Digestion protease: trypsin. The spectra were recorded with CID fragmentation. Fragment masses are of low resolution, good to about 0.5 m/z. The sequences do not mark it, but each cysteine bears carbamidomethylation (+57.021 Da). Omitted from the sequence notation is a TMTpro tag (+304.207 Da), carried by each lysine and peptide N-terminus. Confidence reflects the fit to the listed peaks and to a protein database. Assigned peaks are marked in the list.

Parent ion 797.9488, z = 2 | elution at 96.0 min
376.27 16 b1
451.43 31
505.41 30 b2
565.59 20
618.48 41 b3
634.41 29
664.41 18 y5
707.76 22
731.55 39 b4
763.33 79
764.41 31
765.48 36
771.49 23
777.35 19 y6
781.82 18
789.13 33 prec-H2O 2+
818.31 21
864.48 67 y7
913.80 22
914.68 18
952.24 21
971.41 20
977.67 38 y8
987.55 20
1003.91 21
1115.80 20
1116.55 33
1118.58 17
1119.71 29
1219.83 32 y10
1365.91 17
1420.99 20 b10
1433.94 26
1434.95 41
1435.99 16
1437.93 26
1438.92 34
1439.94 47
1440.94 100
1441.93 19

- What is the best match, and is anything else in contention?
  * AELLSLTQMER	99%

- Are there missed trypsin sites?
  The peptide contains none.